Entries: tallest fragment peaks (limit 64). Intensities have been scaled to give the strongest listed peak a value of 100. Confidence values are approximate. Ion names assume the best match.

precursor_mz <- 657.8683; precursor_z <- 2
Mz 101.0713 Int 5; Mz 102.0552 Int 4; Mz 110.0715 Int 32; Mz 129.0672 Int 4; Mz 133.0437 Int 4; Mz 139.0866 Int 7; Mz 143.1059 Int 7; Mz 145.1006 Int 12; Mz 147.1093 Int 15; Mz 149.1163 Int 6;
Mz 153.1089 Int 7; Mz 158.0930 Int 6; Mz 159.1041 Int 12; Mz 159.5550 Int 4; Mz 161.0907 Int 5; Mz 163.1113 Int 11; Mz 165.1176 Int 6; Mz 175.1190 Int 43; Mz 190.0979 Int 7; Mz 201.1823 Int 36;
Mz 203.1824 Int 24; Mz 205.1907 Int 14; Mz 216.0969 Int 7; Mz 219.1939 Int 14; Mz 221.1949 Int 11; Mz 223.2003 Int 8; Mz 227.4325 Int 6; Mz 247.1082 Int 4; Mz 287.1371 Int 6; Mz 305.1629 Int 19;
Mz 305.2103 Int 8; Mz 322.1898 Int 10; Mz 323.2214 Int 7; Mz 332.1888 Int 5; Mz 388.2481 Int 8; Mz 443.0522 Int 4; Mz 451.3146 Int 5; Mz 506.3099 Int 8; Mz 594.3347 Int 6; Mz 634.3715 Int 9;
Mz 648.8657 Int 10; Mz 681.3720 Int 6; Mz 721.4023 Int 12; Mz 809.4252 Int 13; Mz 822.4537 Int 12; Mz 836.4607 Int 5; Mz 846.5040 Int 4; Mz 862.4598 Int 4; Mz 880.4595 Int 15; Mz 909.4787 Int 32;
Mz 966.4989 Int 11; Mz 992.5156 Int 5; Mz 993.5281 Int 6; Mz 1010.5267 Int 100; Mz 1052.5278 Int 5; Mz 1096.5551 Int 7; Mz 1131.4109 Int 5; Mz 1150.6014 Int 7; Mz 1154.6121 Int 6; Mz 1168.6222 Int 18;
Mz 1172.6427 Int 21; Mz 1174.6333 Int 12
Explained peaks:
ion	m/z
imm. Q	101.0713
y1-NH3+	158.0930
y1+	175.1190
int(SQA)	287.1371
y2-NH3+	305.1629
cleaved tag	305.2103
y2+	322.1898
y4+	506.3099
b3+	594.3347
y5+	634.3715
parent-H2O++	648.8657
b4+	681.3720
y6+	721.4023
b5+	809.4252
y7+	822.4537
b6-H2O+	862.4598
b6+	880.4595
y8+	909.4787
Sequence: [+304.2054]-TSTSQAIFR (99%)
Modifications: an iTRAQ 8-plex tag on the N-terminus
Molecular formula: C50[13C]7H95N16[15N]O18
Monoisotopic mass: 1313.7246 Da
Matched intensity: 30%
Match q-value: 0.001
Order not fixed by the main ion series: none

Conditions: In terms of species, the sample is from Capra hircus. Recorded for this sample: strain: Anhui white goat; material: ovary; itraq mix: prepubertal and pubertal ovaries. The enzyme used for digestion was trypsin. Acquisition was done on Q Exactive HF.